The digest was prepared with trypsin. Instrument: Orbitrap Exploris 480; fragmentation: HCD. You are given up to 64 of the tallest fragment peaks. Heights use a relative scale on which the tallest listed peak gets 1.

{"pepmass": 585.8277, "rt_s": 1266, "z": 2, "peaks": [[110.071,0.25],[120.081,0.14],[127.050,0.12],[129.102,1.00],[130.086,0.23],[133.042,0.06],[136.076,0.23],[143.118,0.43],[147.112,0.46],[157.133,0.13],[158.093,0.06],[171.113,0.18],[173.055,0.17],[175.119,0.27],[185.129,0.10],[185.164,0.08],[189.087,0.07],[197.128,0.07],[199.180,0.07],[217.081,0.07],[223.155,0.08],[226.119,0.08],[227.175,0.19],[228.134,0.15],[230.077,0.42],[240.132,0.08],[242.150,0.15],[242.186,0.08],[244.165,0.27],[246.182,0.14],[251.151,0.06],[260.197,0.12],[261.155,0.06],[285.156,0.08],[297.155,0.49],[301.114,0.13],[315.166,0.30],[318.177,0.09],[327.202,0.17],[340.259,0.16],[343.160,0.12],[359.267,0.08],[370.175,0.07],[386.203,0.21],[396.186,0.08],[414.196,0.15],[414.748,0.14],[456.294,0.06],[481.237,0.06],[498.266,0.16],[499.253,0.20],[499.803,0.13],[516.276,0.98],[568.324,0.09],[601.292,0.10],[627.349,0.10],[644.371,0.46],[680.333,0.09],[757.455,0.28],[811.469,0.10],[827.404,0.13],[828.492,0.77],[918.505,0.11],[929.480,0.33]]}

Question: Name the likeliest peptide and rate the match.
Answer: {"GDGIAIKPTGNK": 0.99}

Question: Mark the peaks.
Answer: y1-H2O at 129.102, y1-NH3 at 130.086, internal GI-CO at 143.118, y1 at 147.112, internal IA-CO at 157.133, internal GI at 171.113, b2 at 173.055, internal IA at 185.129, b3 at 230.077, internal GIA at 242.150, internal IK at 242.186, y2 at 261.155, a4 at 315.166, y3 at 318.177, internal KPT at 327.202, b4 at 343.160, a5 at 386.203, b5-H2O at 396.186, b5 at 414.196, y8²⁺ at 414.748, y5-H2O at 498.266, y5-NH3 at 499.253, y10²⁺ at 499.803, y5 at 516.276, y6-NH3 at 627.349, y6 at 644.371, y7 at 757.455, y8-NH3 at 811.469, y8 at 828.492

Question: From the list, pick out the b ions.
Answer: b2, b3, b4 and b5.

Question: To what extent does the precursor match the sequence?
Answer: The expected m/z is 585.8275, making the error +0.4 ppm.